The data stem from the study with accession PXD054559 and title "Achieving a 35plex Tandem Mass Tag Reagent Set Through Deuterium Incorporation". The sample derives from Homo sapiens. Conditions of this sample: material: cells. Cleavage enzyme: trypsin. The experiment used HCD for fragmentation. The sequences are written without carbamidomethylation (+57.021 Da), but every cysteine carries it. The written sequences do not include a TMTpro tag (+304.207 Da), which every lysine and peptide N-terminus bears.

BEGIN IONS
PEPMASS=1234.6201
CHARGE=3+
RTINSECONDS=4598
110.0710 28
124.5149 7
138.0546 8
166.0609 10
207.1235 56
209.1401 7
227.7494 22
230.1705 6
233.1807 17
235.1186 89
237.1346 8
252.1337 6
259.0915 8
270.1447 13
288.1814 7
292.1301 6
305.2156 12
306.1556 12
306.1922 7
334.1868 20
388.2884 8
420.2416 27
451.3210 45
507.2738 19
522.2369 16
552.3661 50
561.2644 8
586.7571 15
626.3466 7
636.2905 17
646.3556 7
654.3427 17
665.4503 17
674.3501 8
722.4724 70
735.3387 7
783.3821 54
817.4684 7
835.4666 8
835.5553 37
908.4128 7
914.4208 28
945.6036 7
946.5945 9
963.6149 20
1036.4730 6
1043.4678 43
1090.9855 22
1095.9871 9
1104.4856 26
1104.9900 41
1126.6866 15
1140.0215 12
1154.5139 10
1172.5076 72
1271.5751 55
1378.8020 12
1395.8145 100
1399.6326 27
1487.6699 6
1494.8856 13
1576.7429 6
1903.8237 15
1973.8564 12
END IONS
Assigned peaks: 1395.8145: y10, 235.1186: PH internal, 1172.5076: b7, 722.4724: y4, 207.1235: PH-CO internal, 1271.5751: b8, 783.3821: b4, 552.3661: y2, 451.3210: y1, 1043.4678: b6, 1104.9900: b17(2+)+i, 835.5553: y5, 914.4208: b5, 110.0710: imm. H, 1399.6326: b9, 420.2416: b1, 1104.4856: b17(2+), 963.6149: y6, 334.1868: PHV internal, 507.2738: b2, 665.4503: y3, 654.3427: b3, 1126.6866: y7, 270.1447: PAT internal, 1494.8856: y11, 1973.8564: b15, 306.1556: APH internal, 305.2156: tag ion, 946.5945: y6-NH3, 561.2644: PATYQ internal, 674.3501: PATYQL internal, 259.0915: EE internal, 237.1346: HV internal, 626.3466: a3, 945.6036: y6-H2O, 209.1401: HV-CO internal, 252.1337: PAT-H2O internal, 292.1301: YQ internal
Best candidate: DSFEMEEVQSTEGEAPHVPATYQLGLTK
Confidence in the match: 0.99
Mods: only the fixed ones
Molecular formula: C150[13C]14H255N35[15N]4O55S
Theoretical neutral mass: 3700.8428 Da
Matched intensity: 80%
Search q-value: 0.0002
Organism: Homo sapiens
Measured neutral mass: 3700.838 Da
Order not shown by the fragments: S10-A15, P16-H17, P19-T21